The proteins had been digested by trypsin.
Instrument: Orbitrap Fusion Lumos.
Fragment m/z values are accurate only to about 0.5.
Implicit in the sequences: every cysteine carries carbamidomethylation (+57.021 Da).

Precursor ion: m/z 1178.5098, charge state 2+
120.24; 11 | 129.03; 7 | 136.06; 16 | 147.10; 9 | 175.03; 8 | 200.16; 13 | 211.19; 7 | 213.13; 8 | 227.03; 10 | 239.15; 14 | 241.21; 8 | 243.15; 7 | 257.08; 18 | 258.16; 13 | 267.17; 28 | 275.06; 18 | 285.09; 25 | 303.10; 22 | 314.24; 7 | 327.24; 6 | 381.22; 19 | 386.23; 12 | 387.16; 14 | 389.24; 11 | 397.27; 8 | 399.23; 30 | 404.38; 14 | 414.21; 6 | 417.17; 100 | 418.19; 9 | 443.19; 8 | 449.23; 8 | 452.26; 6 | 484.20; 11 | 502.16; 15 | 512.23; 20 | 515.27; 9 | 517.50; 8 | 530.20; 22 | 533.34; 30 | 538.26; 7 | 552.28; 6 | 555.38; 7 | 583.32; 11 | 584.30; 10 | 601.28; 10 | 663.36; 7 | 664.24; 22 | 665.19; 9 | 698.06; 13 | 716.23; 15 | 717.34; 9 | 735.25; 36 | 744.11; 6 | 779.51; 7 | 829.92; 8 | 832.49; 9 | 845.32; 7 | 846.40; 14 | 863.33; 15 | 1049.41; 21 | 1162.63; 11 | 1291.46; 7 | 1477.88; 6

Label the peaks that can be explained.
{"147.10": "y1+", "533.34": "y4+", "664.24": "y5+", "735.25": "y6+", "863.33": "y7+", "1049.41": "y8+", "1162.63": "y9+", "1291.46": "y10+", "303.10": "b2+", "417.17": "b3+", "530.20": "b4+", "601.28": "b5+", "716.23": "b6+", "129.03": "y1-H2O+", "386.23": "y3-H2O+", "387.16": "y3-NH3+", "515.27": "y4-H2O+", "845.32": "y7-H2O+", "846.40": "y7-NH3+", "285.09": "b2-H2O+", "399.23": "b3-H2O+", "512.23": "b4-H2O+", "583.32": "b5-H2O+", "275.06": "a2+", "389.24": "a3+", "502.16": "a4+", "136.06": "immonium Y", "418.19": "b3+ isotope", "665.19": "y5+ isotope", "717.34": "b6+ isotope"}

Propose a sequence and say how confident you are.
(+26.02)-EM(+15.99)NIADYDAELWQAMEQEK
Est. probability: 85%
Close rivals: none